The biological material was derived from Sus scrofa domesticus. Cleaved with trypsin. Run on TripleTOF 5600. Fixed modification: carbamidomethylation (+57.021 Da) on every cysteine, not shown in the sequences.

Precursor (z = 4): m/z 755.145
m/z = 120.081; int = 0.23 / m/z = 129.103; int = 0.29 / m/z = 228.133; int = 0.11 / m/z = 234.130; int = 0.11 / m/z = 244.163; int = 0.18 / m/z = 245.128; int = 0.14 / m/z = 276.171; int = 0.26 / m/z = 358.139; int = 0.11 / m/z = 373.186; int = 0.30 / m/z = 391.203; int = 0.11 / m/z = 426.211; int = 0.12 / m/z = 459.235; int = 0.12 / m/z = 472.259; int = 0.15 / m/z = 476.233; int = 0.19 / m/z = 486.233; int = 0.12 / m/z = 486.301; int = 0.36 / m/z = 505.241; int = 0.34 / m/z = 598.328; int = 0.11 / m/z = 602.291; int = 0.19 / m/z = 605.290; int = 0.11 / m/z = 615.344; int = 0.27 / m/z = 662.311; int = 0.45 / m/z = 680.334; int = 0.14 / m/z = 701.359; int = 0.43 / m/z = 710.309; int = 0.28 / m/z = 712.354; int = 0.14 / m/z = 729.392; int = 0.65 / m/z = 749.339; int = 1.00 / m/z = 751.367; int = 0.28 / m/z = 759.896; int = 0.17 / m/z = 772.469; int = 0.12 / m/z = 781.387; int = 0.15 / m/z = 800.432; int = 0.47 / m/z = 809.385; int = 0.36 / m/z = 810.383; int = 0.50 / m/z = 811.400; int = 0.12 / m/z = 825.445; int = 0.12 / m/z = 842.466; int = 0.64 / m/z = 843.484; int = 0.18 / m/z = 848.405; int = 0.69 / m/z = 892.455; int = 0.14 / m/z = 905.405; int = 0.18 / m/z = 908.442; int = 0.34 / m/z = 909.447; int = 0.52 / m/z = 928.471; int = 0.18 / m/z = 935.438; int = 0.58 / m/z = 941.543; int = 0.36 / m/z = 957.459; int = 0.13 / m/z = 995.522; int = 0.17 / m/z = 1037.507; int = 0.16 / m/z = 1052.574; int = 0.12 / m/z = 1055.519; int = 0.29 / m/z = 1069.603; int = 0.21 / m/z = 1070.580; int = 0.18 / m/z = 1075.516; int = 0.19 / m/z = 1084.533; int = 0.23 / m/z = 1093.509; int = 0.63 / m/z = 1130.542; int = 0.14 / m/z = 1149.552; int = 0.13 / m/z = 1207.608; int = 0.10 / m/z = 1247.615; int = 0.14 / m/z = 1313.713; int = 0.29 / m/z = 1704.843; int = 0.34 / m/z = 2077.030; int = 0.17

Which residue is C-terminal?
Lysine (K)

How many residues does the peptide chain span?
Length: 26 residues.

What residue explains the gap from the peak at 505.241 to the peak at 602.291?
Peak-to-peak difference 97.050; matches proline (P), residue mass 97.053.

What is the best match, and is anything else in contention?
KFNDPVVQSDM(ox)KLWPFQVINEGGKPK
Confidence: 0.99
Lower-ranked matches: nothing close

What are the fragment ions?
120.081 imm F, 129.103 y1-H2O, 228.133 int. VQ, 244.163 y2, 245.128 int. PF, 276.171 b2, 373.186 b3-NH3, 486.301 y5, 505.241 b4, 598.328 y6-NH3, 602.291 b5, 615.344 y6, 701.359 b6, 712.354 y7-NH3, 729.392 y7, 751.367 b13-NH3^2, 759.896 b13^2, 800.432 b7, 825.445 y8-NH3, 842.466 y8, 892.455 b15-H2O^2, 928.471 b8, 941.543 y9, 1052.574 y10-NH3, 1069.603 y10, 1130.542 b10, 1313.713 y12, 1704.843 b14, 2077.030 b17

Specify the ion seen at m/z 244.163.
At m/z 244.163: y2, corresponding to the last 2 residues (PK), charge 1+.

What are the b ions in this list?
b2, b4, b5, b6, b7, b8, b10, b13, b14 and b17.

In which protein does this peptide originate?
Heat shock 70 kDa protein 1-like (HSPA1L, A5A8V7), residues 79 to 104 (other genes whose proteins hold it: 1).

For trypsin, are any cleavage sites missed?
2: after K1 and K12.